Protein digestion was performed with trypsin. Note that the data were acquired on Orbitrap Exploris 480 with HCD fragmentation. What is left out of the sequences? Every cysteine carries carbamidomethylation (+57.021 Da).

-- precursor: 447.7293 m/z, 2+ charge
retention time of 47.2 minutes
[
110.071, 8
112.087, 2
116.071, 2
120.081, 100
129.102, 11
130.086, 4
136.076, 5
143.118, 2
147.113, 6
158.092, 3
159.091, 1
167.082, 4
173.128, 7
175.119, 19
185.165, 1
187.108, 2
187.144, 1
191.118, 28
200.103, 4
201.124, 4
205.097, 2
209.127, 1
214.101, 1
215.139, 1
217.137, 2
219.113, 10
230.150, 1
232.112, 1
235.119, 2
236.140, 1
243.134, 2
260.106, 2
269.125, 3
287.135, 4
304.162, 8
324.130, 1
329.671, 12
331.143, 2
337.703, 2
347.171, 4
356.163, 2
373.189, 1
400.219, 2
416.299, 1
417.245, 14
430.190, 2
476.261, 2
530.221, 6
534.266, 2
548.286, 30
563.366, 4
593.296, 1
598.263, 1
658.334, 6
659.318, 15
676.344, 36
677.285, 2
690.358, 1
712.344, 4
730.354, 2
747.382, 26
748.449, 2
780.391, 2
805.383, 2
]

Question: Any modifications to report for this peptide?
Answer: The answer is no.

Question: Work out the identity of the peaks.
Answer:
175.119,y1
304.162,y2
417.245,y3
548.286,y4
676.344,y5
747.382,y6
219.113,b2
347.171,b3
158.092,y1-NH3
287.135,y2-NH3
400.219,y3-NH3
658.334,y5-H2O
659.318,y5-NH3
329.671,y5-H2O^2
730.354,y6-NH3
191.118,a2
200.103,int AQ
215.139,int IE-CO
232.112,int QM-CO
243.134,int IE
260.106,int QM
331.143,int AQM
373.189,int QMI
112.087,immonium R-NH3
120.081,immonium F

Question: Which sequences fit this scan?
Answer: FAQMIER - 0.99

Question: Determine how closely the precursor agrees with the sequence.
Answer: Calc. m/z 447.7287, error +1.3 ppm.

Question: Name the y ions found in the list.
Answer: y1, y2, y3, y4, y5 and y6.

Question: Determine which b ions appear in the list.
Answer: b2 and b3.